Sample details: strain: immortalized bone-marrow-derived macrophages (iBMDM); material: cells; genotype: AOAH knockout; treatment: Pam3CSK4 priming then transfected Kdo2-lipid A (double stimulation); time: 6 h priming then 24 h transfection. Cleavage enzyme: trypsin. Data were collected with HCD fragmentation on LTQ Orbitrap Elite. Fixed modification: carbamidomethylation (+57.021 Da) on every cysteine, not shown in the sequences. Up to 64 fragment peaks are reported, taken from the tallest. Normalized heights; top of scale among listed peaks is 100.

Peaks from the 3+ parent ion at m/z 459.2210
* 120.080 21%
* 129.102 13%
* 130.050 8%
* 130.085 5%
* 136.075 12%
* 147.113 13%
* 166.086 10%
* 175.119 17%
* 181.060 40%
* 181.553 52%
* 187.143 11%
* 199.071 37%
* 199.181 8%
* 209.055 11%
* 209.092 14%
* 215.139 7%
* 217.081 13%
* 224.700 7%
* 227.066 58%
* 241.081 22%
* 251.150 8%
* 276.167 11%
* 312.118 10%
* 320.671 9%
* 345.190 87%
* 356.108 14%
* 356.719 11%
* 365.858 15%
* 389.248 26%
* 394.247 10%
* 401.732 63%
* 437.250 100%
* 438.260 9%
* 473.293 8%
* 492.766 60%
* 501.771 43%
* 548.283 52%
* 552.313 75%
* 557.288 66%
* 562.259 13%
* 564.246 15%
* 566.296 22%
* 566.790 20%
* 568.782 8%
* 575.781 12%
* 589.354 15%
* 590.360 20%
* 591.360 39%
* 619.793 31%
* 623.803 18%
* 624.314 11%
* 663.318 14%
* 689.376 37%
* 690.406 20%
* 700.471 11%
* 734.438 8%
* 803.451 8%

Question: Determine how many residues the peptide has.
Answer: It contains 11 residues.

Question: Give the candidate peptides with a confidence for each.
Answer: EDEEALHYLTR (confidence 99%)

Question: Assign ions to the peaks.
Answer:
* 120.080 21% none
* 129.102 13% none
* 130.050 8% none
* 130.085 5% none
* 136.075 12% imm(Y)
* 147.113 13% none
* 166.086 10% none
* 175.119 17% y1
* 181.060 40% none
* 181.553 52% none
* 187.143 11% int LT-CO
* 199.071 37% none
* 199.181 8% none
* 209.055 11% none
* 209.092 14% none
* 215.139 7% int LT
* 217.081 13% a2
* 224.700 7% none
* 227.066 58% b2-H2O
* 241.081 22% none
* 251.150 8% int LH
* 276.167 11% y2
* 312.118 10% none
* 320.671 9% none
* 345.190 87% y5 2+
* 356.108 14% b3-H2O
* 356.719 11% none
* 365.858 15% none
* 389.248 26% y3
* 394.247 10% none
* 401.732 63% y6 2+
* 437.250 100% y7 2+
* 438.260 9% none
* 473.293 8% none
* 492.766 60% y8-H2O 2+
* 501.771 43% y8 2+
* 548.283 52% none
* 552.313 75% y4
* 557.288 66% y9-H2O 2+
* 562.259 13% none
* 564.246 15% none
* 566.296 22% y9 2+
* 566.790 20% none
* 568.782 8% none
* 575.781 12% none
* 589.354 15% none
* 590.360 20% none
* 591.360 39% none
* 619.793 31% none
* 623.803 18% y10 2+
* 624.314 11% none
* 663.318 14% none
* 689.376 37% y5
* 690.406 20% none
* 700.471 11% none
* 734.438 8% none
* 803.451 8% none